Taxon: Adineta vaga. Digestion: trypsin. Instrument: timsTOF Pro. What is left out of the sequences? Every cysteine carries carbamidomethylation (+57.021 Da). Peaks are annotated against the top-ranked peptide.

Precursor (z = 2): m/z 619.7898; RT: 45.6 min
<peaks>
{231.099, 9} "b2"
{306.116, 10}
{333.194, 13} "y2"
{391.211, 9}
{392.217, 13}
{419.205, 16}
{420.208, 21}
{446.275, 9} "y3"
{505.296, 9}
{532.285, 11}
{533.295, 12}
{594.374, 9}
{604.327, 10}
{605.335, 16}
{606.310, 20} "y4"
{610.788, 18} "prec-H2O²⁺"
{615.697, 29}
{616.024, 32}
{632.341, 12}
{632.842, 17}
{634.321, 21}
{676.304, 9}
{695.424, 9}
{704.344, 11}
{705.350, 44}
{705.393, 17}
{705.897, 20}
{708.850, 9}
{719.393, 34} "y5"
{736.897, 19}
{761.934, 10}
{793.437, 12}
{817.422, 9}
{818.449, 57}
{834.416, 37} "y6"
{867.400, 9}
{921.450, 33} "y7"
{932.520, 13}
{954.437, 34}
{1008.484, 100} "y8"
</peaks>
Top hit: TESSDICLWK (confidence 0.99)
Chemical formula: C53H83N13O19S
Error: +0.1 ppm
Bond coverage: 7 of 9
Measured neutral mass: 1237.565 Da
Order taken from the database: T1-E2, W9-K10